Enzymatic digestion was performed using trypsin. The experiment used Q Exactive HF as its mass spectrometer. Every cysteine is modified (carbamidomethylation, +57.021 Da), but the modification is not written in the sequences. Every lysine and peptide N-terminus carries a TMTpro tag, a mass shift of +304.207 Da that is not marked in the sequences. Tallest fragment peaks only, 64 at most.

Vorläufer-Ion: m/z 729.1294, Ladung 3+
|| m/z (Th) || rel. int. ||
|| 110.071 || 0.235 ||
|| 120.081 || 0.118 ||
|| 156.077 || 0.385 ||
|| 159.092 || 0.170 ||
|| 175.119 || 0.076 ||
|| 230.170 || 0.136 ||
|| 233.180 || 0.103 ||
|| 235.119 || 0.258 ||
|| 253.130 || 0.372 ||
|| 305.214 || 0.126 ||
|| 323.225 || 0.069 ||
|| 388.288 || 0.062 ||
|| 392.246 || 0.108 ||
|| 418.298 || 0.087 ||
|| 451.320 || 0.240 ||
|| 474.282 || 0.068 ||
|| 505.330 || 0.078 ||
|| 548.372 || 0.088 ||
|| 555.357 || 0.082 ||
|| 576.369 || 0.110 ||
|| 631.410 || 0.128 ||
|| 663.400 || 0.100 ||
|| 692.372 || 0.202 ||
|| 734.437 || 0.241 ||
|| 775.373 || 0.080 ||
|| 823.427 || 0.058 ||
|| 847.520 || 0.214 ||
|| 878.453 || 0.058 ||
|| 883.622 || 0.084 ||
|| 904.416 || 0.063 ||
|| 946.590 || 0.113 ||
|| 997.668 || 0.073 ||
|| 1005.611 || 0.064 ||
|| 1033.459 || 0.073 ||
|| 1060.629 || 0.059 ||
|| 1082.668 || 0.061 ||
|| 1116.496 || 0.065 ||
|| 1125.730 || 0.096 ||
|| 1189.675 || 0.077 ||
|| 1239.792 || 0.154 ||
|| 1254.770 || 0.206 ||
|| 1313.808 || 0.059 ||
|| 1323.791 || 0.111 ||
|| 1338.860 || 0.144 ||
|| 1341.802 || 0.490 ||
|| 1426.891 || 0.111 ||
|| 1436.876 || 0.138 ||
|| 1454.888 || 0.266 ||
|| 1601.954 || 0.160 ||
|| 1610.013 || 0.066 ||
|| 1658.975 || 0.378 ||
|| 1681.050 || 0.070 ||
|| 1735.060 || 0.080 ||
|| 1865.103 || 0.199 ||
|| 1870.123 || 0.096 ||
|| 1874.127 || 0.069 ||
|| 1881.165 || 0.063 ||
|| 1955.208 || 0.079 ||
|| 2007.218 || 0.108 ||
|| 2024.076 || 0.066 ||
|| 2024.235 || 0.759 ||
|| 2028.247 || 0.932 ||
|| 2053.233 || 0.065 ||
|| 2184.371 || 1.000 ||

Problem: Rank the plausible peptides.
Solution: SIASAIVNELKK
Conf.: 0.99

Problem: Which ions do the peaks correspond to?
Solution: 451.320 -> y1, 883.622 -> y2, 1239.792 -> y5, 1338.860 -> y6, 1610.013 -> y9, 1681.050 -> y10, 392.246 -> b1, 505.330 -> b2, 576.369 -> b3, 663.400 -> b4, 734.437 -> b5, 847.520 -> b6, 946.590 -> b7, 1060.629 -> b8, 1189.675 -> b9, 1735.060 -> b11, 548.372 -> a3, 305.214 -> intact tag

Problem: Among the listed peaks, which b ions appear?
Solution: b1, b2, b3, b4, b5, b6, b7, b8, b9 and b11.

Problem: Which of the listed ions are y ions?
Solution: y1, y2, y5, y6, y9 and y10.

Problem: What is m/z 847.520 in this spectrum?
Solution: m/z 847.520 is due to b6, that is, the first 6 residues (SIASAI), charge 1+.

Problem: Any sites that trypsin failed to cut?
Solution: Missed cleavage count: 1; located after K11.